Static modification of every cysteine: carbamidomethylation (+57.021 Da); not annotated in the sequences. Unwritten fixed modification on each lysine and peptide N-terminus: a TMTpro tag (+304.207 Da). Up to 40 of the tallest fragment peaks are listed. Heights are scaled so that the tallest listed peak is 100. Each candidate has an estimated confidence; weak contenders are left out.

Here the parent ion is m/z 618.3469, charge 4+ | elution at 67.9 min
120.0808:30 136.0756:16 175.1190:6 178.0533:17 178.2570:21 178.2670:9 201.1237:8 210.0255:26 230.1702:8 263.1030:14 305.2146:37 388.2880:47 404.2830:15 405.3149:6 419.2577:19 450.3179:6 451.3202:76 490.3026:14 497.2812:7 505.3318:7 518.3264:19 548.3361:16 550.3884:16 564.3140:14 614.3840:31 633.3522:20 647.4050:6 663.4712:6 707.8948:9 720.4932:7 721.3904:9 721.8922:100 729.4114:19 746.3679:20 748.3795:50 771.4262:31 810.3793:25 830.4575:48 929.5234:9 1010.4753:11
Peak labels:
- 451.3202: y1 +K
- 614.3840: y2 +Y
- 729.4114: y3 +D
- 830.4575: y4 +T
- 929.5234: y5 +V
- 419.2577: b1 +N
- 518.3264: b2 +V
- 633.3522: b3 +D
- 748.3795: b4 +D
- 1010.4753: b6 +FD
- 721.8922: b7++ +K
- 771.4262: b8++ +V
- 201.1237: internal VT
- 263.1030: internal DF
- 548.3361: internal DK
- 647.4050: internal DKV
- 120.0808: imm. F
- 136.0756: imm. Y
- 305.2146: intact tag
Sequences that fit:
1. NVDDFDKVVTDYK 99%
Mods: only the fixed ones
Formula: C93[13C]21H179N19[15N]6O34
Explained intensity: 66%
Backbone bonds with an ion: 11 of 12
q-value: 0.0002
Source protein: Coiled-coil domain-containing protein 141 (Ccdc141, E9Q8Q6)
Position in protein: 993-1005
Neutral mass: 2469.358 Da
Order not shown by the fragments: F5-D6

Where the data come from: The biological source of the sample is Mus musculus. Experimental condition: material: heart. Digest: trypsin. Acquisition details: instrument Orbitrap Fusion Lumos, fragmentation HCD.